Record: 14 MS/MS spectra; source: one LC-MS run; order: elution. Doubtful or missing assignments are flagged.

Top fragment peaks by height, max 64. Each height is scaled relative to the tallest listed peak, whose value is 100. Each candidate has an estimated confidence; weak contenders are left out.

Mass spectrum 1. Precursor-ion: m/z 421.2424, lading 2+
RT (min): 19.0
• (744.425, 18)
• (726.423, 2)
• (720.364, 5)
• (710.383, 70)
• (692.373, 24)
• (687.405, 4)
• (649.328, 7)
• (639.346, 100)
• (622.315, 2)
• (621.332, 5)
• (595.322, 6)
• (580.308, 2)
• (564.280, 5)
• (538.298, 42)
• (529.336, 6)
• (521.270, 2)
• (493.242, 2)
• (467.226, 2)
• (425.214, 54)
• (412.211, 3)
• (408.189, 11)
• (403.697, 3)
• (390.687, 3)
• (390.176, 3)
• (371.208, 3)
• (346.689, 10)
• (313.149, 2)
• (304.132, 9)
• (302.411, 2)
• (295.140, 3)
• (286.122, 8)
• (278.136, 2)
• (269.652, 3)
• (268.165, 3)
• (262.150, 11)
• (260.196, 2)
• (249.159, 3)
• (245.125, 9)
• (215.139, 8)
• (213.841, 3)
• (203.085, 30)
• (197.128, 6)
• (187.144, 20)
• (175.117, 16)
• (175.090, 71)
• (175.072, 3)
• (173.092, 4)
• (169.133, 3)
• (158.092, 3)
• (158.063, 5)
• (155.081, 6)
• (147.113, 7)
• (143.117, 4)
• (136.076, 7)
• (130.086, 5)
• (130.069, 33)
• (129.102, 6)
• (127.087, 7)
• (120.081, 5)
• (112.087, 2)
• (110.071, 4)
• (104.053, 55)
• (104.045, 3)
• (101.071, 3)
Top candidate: PGGTPTAIK (fair)
Assignments: 744.425 = y8 | 127.087 = a2 | 147.113 = y1 | 155.081 = b2 | 129.102 = y1-18 | 529.336 = y5 | 130.086 = y1-17 | 564.280 = b7-18 | 687.405 = y7 | 295.140 = b4-18 | 313.149 = b4 | 493.242 = b6-18 | 260.196 = y2 | 726.423 = y8-18

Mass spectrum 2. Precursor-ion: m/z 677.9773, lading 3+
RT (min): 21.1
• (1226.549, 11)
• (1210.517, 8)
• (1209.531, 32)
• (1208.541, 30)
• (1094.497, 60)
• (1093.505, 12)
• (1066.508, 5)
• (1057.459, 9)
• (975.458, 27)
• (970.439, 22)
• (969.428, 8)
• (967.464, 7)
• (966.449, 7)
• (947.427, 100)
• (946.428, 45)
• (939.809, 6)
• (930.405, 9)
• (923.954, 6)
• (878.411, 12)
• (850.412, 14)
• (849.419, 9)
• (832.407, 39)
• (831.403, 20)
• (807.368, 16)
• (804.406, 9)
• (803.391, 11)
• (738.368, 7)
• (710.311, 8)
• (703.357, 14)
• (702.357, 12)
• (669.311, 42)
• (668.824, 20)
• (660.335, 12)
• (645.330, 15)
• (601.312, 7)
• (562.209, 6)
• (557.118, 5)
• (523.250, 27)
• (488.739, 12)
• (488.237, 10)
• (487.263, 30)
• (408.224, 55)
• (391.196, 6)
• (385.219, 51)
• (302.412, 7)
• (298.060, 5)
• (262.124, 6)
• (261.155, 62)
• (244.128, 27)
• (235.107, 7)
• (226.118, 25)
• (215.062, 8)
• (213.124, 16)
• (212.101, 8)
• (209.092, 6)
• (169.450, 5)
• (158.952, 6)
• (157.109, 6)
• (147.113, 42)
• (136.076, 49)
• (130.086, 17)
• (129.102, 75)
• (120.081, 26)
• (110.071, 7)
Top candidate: KNNEGTYYSPNYNPQSR (good)
Assignments: 136.076 = imm. Y | 1208.541 = y10-17 | 487.263 = y4 | 975.458 = y8 | 226.118 = b2-17 | 970.439 = b8 | 807.368 = b7 | 878.411 = y7 | 488.237 = y8^2 | 1057.459 = b9 | 601.312 = y5 | 235.107 = b4-17^2 | 157.109 = y1-18

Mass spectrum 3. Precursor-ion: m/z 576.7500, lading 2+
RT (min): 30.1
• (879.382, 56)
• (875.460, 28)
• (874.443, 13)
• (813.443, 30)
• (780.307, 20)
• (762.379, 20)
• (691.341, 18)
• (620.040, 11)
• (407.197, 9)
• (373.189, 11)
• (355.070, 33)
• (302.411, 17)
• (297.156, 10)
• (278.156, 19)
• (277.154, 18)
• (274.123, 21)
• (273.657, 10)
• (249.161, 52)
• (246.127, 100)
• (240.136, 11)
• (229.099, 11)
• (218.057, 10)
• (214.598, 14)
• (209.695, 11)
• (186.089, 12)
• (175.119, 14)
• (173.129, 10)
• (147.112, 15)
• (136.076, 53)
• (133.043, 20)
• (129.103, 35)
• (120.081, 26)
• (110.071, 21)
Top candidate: C(+57.02)LVDEEEMK (firm)
Assignments: 246.127 = a2 | 879.382 = y7 | 129.103 = y1-18 | 274.123 = b2 | 780.307 = y6 | 133.043 = a1 | 278.156 = y2 | 147.112 = y1 | 373.189 = b3 | 407.197 = y3

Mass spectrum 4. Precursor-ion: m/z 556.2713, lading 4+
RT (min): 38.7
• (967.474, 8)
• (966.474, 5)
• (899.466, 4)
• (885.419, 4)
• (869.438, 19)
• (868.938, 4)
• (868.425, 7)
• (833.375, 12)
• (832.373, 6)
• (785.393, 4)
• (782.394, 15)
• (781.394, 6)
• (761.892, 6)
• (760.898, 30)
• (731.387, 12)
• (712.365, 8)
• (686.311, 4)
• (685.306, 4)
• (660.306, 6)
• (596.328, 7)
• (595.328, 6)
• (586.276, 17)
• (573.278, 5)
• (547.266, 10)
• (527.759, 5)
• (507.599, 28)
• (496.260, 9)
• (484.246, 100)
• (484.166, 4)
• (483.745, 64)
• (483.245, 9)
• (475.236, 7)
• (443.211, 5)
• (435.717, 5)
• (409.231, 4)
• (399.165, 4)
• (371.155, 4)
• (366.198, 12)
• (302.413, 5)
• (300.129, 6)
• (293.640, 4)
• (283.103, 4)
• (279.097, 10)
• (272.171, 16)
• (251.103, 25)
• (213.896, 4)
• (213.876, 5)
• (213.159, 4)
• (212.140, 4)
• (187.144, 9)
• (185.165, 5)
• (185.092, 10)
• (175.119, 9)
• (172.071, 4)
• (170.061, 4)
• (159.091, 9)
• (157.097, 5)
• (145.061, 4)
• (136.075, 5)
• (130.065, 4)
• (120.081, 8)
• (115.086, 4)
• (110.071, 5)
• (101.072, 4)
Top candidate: NGQWSEPPK(+57.02)C(+57.02)LHPC(+57.02)VISR (speculative) / NGQWSEPPKC(+57.02)LH(+57.02)PC(+57.02)VISR (speculative)
Assignments (top candidate): 760.898 = y12^2 | 507.599 = y12^3 | 366.198 = y6^2 | 731.387 = y6 | 175.119 = y1 | 159.091 = imm. W | 712.365 = y11^2 | 300.129 = b3 | 443.211 = PK(+57.02)C(+57.02) internal | 527.759 = y17^4 | 110.071 = imm. H | 283.103 = b3-17 | 868.938 = y14^2 | 172.071 = b2 | 101.072 = imm. Q

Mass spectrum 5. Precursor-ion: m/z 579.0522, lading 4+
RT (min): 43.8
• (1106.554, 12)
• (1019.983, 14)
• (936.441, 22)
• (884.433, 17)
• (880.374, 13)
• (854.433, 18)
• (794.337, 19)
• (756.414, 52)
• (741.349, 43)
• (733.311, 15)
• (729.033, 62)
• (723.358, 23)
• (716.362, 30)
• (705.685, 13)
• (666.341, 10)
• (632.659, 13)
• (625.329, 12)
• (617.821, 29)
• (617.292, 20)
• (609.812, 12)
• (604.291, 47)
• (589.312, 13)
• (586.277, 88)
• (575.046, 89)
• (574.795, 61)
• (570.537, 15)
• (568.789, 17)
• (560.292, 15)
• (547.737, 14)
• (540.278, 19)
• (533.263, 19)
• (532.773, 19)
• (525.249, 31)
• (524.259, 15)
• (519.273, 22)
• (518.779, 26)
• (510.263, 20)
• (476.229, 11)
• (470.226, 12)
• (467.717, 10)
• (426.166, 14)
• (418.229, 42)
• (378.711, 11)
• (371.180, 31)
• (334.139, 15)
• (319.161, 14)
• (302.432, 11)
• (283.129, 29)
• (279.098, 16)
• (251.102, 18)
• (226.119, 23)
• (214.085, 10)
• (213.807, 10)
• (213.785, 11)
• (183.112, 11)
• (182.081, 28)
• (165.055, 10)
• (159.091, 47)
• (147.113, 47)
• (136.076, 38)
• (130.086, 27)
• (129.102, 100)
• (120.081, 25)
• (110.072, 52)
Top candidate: KAEEEH(+57.02)LGILGPQLHADVGDK (tentative) / KAEEE(+57.02)HLGILGPQLHADVGDK (speculative) / KAEE(+57.02)EHLGILGPQLHADVGDK (speculative) / KAE(+57.02)EEHLGILGPQLHADVGDK (speculative)
Assignments (top candidate): 129.102 = y1-18 | 575.046 = parent-17^4+i | 586.277 = y6-18 | 729.033 = y20^3 | 574.795 = parent-17^4 | 110.072 = imm. H | 147.113 = y1 | 604.291 = y6 | 741.349 = y7 | 418.229 = y4 | 371.180 = y7^2 | 617.821 = b11^2 | 130.086 = y1-17 | 226.119 = PQ internal | 532.773 = b9^2 | 540.278 = y10^2 | 533.263 = y5 | 854.433 = y8 | 568.789 = y11^2 | 524.259 = b9-17^2 | 319.161 = y3 | 632.659 = b17^3 | 589.312 = b10^2 | 625.329 = y12^2 | 476.229 = b8^2 | 183.112 = b2-17 | 467.717 = b8-17^2 | 666.341 = b12^2

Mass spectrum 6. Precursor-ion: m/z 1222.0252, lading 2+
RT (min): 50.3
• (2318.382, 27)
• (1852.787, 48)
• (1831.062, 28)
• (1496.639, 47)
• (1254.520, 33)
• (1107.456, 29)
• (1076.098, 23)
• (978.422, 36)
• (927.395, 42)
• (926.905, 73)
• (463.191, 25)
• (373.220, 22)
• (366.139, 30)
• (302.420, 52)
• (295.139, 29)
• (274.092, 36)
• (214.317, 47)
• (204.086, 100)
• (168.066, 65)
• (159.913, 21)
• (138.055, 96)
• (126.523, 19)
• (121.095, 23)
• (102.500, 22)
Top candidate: GQYGGQPC(+57.02)VGNAFETQSC(+57.02)EPTR (good)
Assignments: 926.905 = y16^2 | 1852.787 = y16 | 1496.639 = y13 | 978.422 = y8 | 1254.520 = y10 | 1107.456 = y9 | 463.191 = b5 | 373.220 = y3

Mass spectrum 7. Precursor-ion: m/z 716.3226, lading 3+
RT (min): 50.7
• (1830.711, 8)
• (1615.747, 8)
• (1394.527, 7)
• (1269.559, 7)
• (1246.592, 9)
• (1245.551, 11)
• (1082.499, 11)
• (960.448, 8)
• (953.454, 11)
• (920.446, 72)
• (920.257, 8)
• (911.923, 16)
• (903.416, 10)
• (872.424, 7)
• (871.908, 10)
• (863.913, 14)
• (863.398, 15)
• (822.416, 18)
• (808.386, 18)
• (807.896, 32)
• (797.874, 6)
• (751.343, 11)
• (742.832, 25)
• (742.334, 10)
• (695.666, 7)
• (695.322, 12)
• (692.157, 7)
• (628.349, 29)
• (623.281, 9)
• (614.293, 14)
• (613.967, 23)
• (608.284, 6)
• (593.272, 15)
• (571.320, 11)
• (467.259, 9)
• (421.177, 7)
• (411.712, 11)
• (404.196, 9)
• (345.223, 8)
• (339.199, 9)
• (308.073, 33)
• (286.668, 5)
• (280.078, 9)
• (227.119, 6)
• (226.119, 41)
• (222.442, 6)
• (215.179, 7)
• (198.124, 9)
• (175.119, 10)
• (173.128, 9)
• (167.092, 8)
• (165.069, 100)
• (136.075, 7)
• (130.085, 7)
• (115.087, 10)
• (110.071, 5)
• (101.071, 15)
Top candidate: M(+15.99)C(+57.02)PQLQQYEMH(+57.02)GPEGLR (good)
Assignments: 920.446 = y15^2 | 226.119 = PQ internal | 308.073 = b2 | 807.896 = y13^2 | 628.349 = y6 | 742.832 = y12-17^2 | 613.967 = y15^3 | 822.416 = y7 | 911.923 = y15-17^2 | 863.398 = y14-17^2 | 101.071 = imm. Q | 614.293 = y10-18^2 | 571.320 = y5 | 1245.551 = y10 | 751.343 = y12^2 | 1082.499 = y9 | 411.712 = y7^2 | 953.454 = y8 | 871.908 = y14^2 | 742.334 = y12-18^2 | 175.119 = y1 | 280.078 = a2 | 339.199 = PQL internal | 467.259 = PQLQ internal | 198.124 = PQ-28 internal | 623.281 = y10^2 | 345.223 = y3 | 136.075 = imm. Y | 227.119 = PQ internal+i | 110.071 = imm. H

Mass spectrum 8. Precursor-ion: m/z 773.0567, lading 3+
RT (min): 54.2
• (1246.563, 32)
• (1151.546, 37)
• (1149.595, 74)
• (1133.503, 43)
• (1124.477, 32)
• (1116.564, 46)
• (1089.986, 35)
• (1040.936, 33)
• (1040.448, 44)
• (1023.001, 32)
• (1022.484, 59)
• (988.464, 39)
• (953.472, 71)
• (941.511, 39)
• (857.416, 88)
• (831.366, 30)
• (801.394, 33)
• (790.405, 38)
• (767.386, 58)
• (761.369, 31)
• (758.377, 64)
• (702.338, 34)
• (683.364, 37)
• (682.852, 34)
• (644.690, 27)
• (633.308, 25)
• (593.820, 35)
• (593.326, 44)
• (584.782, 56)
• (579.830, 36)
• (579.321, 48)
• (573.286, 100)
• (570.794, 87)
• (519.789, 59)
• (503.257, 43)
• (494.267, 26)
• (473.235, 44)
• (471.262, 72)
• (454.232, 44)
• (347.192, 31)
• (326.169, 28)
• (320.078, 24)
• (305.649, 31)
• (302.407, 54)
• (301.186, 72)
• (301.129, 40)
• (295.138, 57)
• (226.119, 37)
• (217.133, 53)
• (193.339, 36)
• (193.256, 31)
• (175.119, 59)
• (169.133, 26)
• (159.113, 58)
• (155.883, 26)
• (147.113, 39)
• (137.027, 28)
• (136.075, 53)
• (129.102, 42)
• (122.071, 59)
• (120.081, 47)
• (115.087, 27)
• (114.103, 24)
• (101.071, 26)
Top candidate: C(+39.99)PGRRPALNYPVYGETTQVR (speculative)
Assignments: 857.416 = b15^2 | 1149.595 = y10 | 953.472 = y8 | 1022.484 = b18^2 | 175.119 = y1 | 767.386 = parent-17^3 | 584.782 = b10^2 | 136.075 = imm. Y | 503.257 = b9^2 | 988.464 = b9-17 | 790.405 = y7 | 1151.546 = b10-17 | 682.852 = b12^2 | 305.649 = b5^2 | 101.071 = imm. Q | 633.308 = b11^2

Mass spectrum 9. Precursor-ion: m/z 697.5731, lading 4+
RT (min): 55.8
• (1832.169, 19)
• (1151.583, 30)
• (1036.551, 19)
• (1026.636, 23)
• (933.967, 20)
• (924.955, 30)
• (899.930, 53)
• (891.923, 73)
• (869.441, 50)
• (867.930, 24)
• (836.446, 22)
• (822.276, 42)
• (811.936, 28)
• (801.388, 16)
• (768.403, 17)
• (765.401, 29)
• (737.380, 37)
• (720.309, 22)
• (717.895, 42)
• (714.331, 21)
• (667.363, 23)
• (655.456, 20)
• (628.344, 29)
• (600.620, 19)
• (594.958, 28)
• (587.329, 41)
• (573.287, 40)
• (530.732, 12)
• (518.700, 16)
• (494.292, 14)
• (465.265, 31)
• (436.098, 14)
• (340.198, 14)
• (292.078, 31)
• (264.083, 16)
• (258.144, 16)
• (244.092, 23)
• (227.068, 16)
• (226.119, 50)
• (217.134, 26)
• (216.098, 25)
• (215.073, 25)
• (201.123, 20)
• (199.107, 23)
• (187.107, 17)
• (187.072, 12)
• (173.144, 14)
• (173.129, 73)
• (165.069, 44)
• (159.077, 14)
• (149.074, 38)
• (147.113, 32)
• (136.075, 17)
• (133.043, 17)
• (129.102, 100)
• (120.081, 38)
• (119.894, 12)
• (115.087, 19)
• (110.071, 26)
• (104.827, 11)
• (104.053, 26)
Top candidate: SLGEC(+57.02)C(+57.02)DVEDSTTC(+57.02)FNAK(+58.01)GPLLKK (fair)
Assignments: 129.102 = y1-18 | 173.129 = a2 | 869.441 = y15^2 | 717.895 = y12^2 | 822.276 = b7 | 120.081 = imm. F | 147.113 = y1 | 924.955 = y16-18^2 | 811.936 = y14^2 | 1026.636 = y9 | 667.363 = y11^2 | 655.456 = y6 | 201.123 = b2 | 933.967 = y16^2 | 768.403 = y13^2 | 133.043 = imm. C(cam) | 258.144 = b3 | 436.098 = C(+57.02)C(+57.02)D internal

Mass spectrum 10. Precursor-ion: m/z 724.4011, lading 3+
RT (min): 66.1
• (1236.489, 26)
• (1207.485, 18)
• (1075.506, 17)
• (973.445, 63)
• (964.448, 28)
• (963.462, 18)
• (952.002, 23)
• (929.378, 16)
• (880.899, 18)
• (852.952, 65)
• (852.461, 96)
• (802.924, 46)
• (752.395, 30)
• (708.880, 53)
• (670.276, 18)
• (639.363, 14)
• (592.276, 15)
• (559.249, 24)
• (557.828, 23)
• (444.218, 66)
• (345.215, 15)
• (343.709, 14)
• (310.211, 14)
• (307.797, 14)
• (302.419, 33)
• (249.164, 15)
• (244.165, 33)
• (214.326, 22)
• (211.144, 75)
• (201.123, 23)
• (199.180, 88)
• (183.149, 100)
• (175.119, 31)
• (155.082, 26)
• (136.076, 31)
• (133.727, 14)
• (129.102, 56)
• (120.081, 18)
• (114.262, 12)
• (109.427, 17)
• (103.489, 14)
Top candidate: SGIPIVTSPYQIHFTK(+57.02)TPK (speculative) / SGIPIVTSPYQIH(+57.02)FTKTPK (speculative)
Assignments (top candidate): 852.461 = y14^2 | 129.102 = y1-18 | 708.880 = y11^2 | 802.924 = y13^2 | 244.165 = y2 | 136.076 = imm. Y | 752.395 = y12^2 | 120.081 = imm. F | 345.215 = y3 | 310.211 = PIV internal

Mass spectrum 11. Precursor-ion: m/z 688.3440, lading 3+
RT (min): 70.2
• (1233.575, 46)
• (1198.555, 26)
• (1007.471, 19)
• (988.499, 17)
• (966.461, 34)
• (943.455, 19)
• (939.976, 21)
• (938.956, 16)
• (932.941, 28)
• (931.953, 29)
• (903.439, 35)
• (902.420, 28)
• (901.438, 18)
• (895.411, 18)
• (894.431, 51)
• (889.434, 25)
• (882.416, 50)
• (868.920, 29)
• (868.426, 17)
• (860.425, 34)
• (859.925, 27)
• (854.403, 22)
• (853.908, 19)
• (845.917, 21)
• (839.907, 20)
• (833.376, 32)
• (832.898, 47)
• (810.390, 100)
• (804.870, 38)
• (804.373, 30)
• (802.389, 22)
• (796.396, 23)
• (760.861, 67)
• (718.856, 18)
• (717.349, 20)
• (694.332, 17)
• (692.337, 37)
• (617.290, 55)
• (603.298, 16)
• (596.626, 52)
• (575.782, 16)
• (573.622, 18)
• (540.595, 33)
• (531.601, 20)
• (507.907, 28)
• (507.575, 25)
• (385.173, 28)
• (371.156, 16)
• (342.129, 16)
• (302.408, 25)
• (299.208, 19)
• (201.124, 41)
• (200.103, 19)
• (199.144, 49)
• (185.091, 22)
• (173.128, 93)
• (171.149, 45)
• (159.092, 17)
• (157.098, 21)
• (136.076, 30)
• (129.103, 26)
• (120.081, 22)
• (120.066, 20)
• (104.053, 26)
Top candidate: VSTPK(+114.03)PATPSTDSTTTTTR (speculative)
Assignments: 894.431 = b17^2 | 882.416 = y8 | 692.337 = b13^2 | 839.907 = y15^2 | 718.856 = y14^2 | 938.956 = y17^2

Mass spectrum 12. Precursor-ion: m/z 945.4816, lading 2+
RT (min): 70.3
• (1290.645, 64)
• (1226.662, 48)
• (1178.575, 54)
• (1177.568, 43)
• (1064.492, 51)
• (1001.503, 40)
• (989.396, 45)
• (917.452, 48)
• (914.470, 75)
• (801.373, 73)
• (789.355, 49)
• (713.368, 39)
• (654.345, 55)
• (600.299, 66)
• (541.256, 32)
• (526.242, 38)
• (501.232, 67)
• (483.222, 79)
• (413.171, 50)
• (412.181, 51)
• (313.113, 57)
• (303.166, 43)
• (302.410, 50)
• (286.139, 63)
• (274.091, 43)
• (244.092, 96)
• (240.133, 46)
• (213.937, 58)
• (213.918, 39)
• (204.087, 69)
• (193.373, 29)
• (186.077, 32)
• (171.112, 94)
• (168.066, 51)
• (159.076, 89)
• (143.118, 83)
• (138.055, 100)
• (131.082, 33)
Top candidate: AVDQSVLLM(+15.99)KPDAELSAS (good)
Assignments: 171.112 = b2 | 159.076 = y2-18 | 143.118 = a2 | 483.222 = b5-18 | 501.232 = b5 | 600.299 = b6 | 1290.645 = y12 | 286.139 = b3 | 1178.575 = y11+i | 1064.492 = y10 | 789.355 = y8 | 1226.662 = y12-64 | 917.452 = y9 | 1177.568 = y11

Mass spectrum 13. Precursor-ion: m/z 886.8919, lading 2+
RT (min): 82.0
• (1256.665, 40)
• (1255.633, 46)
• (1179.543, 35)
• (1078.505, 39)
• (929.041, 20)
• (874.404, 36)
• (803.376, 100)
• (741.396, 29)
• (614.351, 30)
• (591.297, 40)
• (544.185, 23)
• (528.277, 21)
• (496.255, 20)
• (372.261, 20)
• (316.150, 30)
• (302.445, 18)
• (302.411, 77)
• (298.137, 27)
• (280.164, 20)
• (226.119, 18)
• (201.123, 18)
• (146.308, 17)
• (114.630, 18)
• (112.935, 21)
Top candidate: DISMM(+15.99)TGFAPDTDDLK (fair) / DISM(+15.99)MTGFAPDTDDLK (speculative)
Assignments (top candidate): 803.376 = y7 | 591.297 = y5 | 1078.505 = y10 | 874.404 = y8 | 1179.543 = y11 | 316.150 = b3 | 298.137 = b3-18 | 544.185 = PDTDD internal | 201.123 = a2

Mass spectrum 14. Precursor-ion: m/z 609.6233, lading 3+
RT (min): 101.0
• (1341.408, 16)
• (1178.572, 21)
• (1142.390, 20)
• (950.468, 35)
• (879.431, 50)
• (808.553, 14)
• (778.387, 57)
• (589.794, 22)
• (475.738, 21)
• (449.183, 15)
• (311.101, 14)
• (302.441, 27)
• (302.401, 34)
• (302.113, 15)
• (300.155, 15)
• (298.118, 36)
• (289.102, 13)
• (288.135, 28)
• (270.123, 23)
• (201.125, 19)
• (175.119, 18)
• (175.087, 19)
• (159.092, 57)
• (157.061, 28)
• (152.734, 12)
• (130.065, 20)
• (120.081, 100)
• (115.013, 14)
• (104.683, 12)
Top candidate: EWFWDLATGTMK(+57.02)ER (speculative) / EWFWDLATGTM(+57.02)KER (speculative)
Assignments (top candidate): 120.081 = imm. F | 778.387 = y6 | 159.092 = imm. W | 879.431 = y7 | 298.118 = b2-18 | 950.468 = y8 | 288.135 = a2 | 589.794 = y10^2 | 1178.572 = y10 | 475.738 = y8^2 | 175.119 = y1 | 449.183 = FWD internal | 302.113 = WD internal | 300.155 = DLA internal

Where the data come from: The sample originates from Homo sapiens. Experimental condition: material: synovial fluid; clinical group: knee osteoarthritis. The enzyme used for digestion was trypsin. These are HCD spectra acquired on Q Exactive HF-X.